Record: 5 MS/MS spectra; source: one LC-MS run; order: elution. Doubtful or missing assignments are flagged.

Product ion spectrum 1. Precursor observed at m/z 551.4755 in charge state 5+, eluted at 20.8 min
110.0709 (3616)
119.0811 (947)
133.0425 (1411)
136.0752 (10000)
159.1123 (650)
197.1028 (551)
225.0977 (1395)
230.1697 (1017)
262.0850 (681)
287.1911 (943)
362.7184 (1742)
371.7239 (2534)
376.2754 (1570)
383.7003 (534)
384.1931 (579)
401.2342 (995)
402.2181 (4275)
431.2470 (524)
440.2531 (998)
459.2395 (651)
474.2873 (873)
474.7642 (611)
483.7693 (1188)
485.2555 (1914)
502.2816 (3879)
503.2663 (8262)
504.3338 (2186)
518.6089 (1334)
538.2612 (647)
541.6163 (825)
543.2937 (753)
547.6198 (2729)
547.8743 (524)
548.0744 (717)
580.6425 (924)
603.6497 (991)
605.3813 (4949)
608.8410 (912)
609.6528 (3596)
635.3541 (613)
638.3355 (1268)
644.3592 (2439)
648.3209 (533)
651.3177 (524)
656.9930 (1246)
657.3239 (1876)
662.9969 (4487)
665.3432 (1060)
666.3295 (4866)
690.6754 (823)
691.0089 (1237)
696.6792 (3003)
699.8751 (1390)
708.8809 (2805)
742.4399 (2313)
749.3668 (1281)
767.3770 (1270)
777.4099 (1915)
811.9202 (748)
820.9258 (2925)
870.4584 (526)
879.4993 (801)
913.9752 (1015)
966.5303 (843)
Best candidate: [TMT6plex]-GN[Deamidated]TYTC[Carbamidomethyl]SVSHEALHSHHTQK[TMT6plex] [high]
Mods: a TMT 6/10/11-plex tag on the N-terminus, deamidation on N2, carbamidomethylation on C6 and a TMT 6/10/11-plex tag on K20
Theoretical neutral mass: 2752.3393 Da
Matched intensity: 84%
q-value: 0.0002
Measured neutral mass: 2752.341 Da
Order not fixed by the main ion series: L13-H14
Fragment ions: imm Y = 136.08 | b3 = 503.27 | y3 = 605.38 | b4 = 666.33 | y15+++ = 663.00 | b2 = 402.22 | imm H = 110.07 | y14+++ = 609.65 | y16+++ = 696.68 | y12++ = 820.93 | y10++ = 708.88 | y12+++ = 547.62 | y4++ = 371.72 | y9++ = 644.36 | y4 = 742.44 | y2 = 504.33 | y11++ = 777.41 | b3-H2O = 485.26 | y4-H2O++ = 362.72 | y1 = 376.28 | imm C(cam) = 133.04 | int SH = 225.10 | y10-H2O++ = 699.88 | y11+++ = 518.61 | b5-H2O = 749.37 | b5 = 767.38 | a4 = 638.34 | y6++ = 483.77 | tag ion = 230.17 | y14++ = 913.98 | y5++ = 440.25 | b1 = 287.19 | y13+++ = 580.64 | y8++ = 608.84 | y6 = 966.53 | y5 = 879.50 | y7-H2O++ = 543.29 | y12-H2O++ = 811.92 | precursor-NH3^5 = 548.07 | int TC[Carbamidomethyl] = 262.09 | y9-H2O++ = 635.35 | y6-H2O++ = 474.76 | int SH-CO = 197.10 | b4-H2O = 648.32 | y13++ = 870.46 | y5-H2O++ = 431.25 | precursor-H2O^5 = 547.87

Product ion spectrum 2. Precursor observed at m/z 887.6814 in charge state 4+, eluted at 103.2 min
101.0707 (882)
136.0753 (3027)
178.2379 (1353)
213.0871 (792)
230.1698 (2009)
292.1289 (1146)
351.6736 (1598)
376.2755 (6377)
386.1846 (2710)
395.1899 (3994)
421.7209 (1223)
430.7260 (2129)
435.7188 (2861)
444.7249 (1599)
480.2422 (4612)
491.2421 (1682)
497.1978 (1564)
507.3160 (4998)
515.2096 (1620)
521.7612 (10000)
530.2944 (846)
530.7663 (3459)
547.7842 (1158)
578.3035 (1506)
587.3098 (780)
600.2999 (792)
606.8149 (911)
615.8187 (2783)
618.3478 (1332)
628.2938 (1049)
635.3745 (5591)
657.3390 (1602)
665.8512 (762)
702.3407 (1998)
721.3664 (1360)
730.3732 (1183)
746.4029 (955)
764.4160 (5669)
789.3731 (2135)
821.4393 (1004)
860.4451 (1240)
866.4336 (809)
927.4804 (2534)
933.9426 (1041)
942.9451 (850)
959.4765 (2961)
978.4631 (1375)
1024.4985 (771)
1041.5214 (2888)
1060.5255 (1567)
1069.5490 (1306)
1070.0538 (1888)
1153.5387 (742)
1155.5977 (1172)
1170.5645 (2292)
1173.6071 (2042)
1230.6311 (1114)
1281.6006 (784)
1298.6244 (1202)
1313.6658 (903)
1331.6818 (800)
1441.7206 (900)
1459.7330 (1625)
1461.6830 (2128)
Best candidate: [TMT6plex]-YHGDSVATLGTQPDSGSAIYQENYEQMK[TMT6plex] [very high]
Mods: a TMT 6/10/11-plex tag on the N-terminus and a TMT 6/10/11-plex tag on K28
Theoretical neutral mass: 3546.6979 Da
Matched intensity: 85%
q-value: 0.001
Measured neutral mass: 3546.696 Da
Order not fixed by the main ion series: Y1-H2, P13-I19
Fragment ions: b8-H2O++ = 521.76 | y1 = 376.28 | y4 = 764.42 | y3 = 635.37 | y2 = 507.32 | b7++ = 480.24 | b5++ = 395.19 | b8++ = 530.77 | imm Y = 136.08 | b7 = 959.48 | y6 = 1041.52 | b6-H2O++ = 435.72 | b10++ = 615.82 | b5-H2O++ = 386.18 | y5 = 927.48 | y7 = 1170.56 | b5 = 789.37 | y9 = 1461.68 | b9 = 1173.61 | tag ion = 230.17 | b4 = 702.34 | b12 = 1459.73 | int PDSGSA = 515.21 | b11-H2O++ = 657.34 | b6++ = 444.72 | b4++ = 351.67 | b8 = 1060.53 | b9-H2O++ = 578.30 | b18-H2O++ = 978.46 | b12-H2O++ = 721.37 | y3-NH3 = 618.35 | y8 = 1298.62 | b12++ = 730.37 | b9-H2O = 1155.60 | int YQ = 292.13 | b10 = 1230.63 | y4-H2O = 746.40 | b10-H2O++ = 606.81 | b11-H2O = 1313.67 | b12-H2O = 1441.72 | imm Q = 101.07 | b17-H2O++ = 942.95 | b2 = 530.29 | b11 = 1331.68 | int PD = 213.09 | y8-NH3 = 1281.60 | b3 = 587.31 | y6-NH3 = 1024.50 | y7-NH3 = 1153.54

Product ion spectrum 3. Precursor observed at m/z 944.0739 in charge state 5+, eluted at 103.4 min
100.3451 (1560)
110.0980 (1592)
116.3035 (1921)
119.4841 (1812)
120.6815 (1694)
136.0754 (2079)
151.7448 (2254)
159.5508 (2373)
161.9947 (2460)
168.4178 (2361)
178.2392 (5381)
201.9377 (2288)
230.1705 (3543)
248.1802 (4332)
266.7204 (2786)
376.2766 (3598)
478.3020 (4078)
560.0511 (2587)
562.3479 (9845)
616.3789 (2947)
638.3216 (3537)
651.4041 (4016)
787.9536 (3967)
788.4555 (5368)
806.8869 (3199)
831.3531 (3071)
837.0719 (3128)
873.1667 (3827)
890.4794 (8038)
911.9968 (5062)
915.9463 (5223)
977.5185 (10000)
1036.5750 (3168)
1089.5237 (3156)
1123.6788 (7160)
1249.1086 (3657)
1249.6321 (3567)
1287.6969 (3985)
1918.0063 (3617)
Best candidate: [TMT6plex]-AK[TMT6plex]PEAPAPPEQYTDPSGSAVSTTGSGDTEQTYTFHGAFK[TMT6plex] isolated at M+1 [low]
Measured neutral mass: 4715.333 Da (M+1 peak)
Fragment ions: b14++ = 977.52 | b7++ = 562.35 | b7 = 1123.68 | y5 = 788.46 | y14++ = 915.95 | b5++ = 478.30 | y4 = 651.40 | b11++ = 787.95 | y1 = 376.28 | tag ion = 230.17 | y7 = 1036.58 | imm Y = 136.08

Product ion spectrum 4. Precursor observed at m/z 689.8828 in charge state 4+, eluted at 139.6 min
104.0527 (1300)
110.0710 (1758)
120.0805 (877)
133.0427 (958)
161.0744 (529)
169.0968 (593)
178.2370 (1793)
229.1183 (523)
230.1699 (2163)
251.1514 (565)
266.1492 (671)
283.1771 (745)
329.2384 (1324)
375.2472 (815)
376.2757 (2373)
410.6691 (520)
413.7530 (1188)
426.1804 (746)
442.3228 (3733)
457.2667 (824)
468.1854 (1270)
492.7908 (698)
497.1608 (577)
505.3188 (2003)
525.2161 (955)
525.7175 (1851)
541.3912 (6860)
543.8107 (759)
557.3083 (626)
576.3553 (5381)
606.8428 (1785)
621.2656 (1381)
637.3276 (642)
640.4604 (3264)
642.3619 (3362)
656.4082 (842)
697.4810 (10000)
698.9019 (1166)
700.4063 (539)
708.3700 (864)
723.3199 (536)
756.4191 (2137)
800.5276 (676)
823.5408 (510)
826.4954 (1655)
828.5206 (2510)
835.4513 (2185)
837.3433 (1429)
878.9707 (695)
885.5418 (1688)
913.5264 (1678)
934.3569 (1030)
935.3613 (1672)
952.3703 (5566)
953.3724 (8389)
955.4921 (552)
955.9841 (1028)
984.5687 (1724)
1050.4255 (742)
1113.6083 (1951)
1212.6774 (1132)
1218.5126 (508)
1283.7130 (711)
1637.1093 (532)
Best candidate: [TMT6plex]-VLVVGMGNSGTDIAVEASHLAEK[TMT6plex] isolated at M+1 [very high]
Mods: a TMT 6/10/11-plex tag on the N-terminus and a TMT 6/10/11-plex tag on K23
Theoretical neutral mass: 2754.4992 Da
Matched intensity: 65%
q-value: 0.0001
Measured neutral mass: 2755.502 Da (M+1 peak)
Order not fixed by the main ion series: G10-T11, H19-L20
Fragment ions: b5 = 697.48 | b3 = 541.39 | y3 = 576.36 | b2 = 442.32 | y10++ = 642.36 | b4 = 640.46 | b6 = 828.52 | y1 = 376.28 | y14++ = 835.45 | tag ion = 230.17 | y12++ = 756.42 | y2 = 505.32 | y8 = 1113.61 | y9++ = 606.84 | imm H = 110.07 | y7 = 984.57 | b7 = 885.54 | y6 = 913.53 | y5 = 826.50 | b1 = 329.24 | imm M = 104.05 | y5++ = 413.75 | y11++ = 698.90 | y9 = 1212.68 | y17-NH3++ = 955.98 | y6++ = 457.27 | y10 = 1283.71 | y7++ = 492.79 | y15++ = 878.97 | a6 = 800.53 | y8++ = 557.31 | int HL = 251.15 | y17-H2O++ = 955.49 | int DI = 229.12

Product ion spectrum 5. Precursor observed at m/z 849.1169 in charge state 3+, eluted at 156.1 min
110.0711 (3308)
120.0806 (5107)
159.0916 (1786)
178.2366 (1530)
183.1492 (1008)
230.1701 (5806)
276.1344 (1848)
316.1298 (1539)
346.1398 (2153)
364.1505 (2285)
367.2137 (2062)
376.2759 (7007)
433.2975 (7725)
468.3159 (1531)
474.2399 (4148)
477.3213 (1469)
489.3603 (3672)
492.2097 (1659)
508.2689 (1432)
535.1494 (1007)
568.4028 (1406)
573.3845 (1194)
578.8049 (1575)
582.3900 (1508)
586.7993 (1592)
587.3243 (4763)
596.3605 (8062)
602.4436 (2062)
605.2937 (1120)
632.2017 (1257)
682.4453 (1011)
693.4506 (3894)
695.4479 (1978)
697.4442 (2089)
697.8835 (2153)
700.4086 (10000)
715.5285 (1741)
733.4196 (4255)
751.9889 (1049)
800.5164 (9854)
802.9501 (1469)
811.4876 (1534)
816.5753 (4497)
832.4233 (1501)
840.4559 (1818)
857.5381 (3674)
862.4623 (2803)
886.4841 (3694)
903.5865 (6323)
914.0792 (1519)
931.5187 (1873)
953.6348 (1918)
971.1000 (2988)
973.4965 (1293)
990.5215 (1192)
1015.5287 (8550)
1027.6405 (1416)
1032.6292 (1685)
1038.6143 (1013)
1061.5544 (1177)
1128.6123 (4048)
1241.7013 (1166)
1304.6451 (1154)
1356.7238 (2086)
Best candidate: [TMT6plex]-EDLIWELLN[Deamidated]QAQEHYGK[TMT6plex] [high]
Mods: a TMT 6/10/11-plex tag on the N-terminus, deamidation on N9 and a TMT 6/10/11-plex tag on K17
Theoretical neutral mass: 2544.3266 Da
Matched intensity: 49%
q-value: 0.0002
Measured neutral mass: 2544.329 Da
Order not fixed by the main ion series: E1-D2
Fragment ions: b4 = 700.41 | b6 = 1015.53 | y3 = 596.36 | y2 = 433.30 | y1 = 376.28 | tag ion = 230.17 | b3 = 587.32 | y4 = 733.42 | b2 = 474.24 | b7 = 1128.61 | b5 = 886.48 | imm H = 110.07 | y5 = 862.46 | b9 = 1356.72 | y4++ = 367.21 | imm W = 159.09 | y8-NH3++ = 586.80 | int WE = 316.13 | y6-NH3 = 973.50 | y6 = 990.52 | y7 = 1061.55 | b8 = 1241.70 | y9 = 1304.65

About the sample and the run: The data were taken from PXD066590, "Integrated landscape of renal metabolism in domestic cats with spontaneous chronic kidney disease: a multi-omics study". The sample originates from Felis catus. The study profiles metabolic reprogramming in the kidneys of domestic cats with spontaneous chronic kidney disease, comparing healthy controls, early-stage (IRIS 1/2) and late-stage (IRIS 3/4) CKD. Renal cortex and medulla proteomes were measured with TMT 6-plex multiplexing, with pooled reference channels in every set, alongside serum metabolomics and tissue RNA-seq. Protein digestion was performed with trypsin. The experiment used Orbitrap Fusion Lumos as its mass spectrometer.